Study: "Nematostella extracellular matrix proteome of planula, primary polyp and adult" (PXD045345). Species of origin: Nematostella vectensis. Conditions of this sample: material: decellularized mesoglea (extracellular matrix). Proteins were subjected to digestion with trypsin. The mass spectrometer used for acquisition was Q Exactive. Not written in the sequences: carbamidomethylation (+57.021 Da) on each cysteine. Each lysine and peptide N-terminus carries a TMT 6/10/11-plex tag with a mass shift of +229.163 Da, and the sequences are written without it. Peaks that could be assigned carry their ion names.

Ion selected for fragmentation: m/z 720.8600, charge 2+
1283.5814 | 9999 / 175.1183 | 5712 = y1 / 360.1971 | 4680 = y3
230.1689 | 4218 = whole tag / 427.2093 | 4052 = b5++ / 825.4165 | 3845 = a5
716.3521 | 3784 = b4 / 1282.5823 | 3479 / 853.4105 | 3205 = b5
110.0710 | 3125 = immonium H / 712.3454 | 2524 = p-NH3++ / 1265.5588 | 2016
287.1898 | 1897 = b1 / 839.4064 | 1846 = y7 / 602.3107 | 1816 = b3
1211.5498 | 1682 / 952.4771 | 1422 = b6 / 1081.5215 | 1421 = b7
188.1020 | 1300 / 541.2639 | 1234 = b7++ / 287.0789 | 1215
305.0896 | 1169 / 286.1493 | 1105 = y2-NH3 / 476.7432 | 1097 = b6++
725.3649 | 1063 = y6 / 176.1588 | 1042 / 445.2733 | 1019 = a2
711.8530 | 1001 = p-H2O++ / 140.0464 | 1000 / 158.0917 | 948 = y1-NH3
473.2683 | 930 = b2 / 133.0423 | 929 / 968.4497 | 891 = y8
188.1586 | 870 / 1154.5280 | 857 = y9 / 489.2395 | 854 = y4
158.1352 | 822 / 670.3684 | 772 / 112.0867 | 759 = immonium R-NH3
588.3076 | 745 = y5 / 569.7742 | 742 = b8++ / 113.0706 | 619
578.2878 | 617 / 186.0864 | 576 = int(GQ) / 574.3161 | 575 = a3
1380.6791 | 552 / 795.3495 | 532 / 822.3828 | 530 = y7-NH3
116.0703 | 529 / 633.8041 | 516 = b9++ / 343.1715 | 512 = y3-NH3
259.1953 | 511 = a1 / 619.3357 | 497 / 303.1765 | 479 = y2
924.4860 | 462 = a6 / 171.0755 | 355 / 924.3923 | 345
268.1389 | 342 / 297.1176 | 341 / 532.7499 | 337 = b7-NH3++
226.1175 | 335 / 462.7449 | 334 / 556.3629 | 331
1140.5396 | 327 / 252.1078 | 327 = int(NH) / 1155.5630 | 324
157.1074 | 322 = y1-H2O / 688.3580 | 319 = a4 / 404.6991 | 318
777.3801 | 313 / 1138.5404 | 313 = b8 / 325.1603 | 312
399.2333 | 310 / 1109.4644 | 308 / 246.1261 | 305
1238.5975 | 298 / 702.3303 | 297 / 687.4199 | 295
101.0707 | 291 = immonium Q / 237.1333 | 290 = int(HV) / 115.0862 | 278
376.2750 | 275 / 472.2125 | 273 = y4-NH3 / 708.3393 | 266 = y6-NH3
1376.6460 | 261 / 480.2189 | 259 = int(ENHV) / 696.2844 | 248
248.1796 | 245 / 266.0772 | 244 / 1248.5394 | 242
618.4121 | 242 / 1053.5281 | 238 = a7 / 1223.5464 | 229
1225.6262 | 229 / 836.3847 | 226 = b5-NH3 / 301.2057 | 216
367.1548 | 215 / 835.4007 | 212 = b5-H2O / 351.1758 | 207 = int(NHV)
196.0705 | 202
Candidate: GWENHVEGQR
Confidence: very strong
Next best: -
Theoretical neutral mass: 1439.7109 Da | Intensity explained: 63% | Backbone bonds with an ion: 9 of 9 | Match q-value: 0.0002 | Species: Nematostella vectensis | Neutral mass: 1439.705 Da | Order not shown by the fragments: none